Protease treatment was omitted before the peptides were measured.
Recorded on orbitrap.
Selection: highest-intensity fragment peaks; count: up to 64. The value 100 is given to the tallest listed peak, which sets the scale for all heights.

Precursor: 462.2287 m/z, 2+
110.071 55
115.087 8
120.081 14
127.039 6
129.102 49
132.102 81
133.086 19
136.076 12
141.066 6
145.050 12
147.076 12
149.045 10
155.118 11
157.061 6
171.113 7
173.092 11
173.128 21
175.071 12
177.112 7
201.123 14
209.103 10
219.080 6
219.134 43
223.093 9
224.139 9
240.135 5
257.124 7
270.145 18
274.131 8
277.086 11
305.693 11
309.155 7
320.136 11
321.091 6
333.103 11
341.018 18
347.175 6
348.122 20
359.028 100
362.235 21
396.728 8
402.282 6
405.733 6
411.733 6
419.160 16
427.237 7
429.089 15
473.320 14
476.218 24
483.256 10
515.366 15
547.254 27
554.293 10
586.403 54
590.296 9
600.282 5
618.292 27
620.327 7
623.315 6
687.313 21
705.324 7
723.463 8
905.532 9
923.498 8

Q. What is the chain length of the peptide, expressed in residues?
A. 9 residues.

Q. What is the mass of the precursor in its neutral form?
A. The expression (m/z − 1.00728) × 2 evaluates to 922.443 Da.

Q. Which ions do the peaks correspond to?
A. 132.10 (y1+), 219.13 (y2+), 618.29 (b6+), 547.25 (b5+), 476.22 (b4+), 687.31 (b7-H2O+), 348.12 (internal AM(ox)E), 419.16 (internal AM(ox)EA), 201.12 (y2-H2O+), 554.29 (b6-CH4SO+), 483.26 (b5-CH4SO+), 590.30 (a6+), 274.13 (b5++), 705.32 (b7+), 347.18 (b3+), 600.28 (b6-H2O+)

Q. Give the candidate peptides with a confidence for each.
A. KAM(ox)EAASSL, probability 0.99

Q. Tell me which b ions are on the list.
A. b3, b4, b5, b6 and b7.

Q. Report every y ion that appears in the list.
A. y1 and y2.

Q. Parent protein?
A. Histone-lysine N-methyltransferase NSD2 (NSD2, O96028), residues 573 to 581.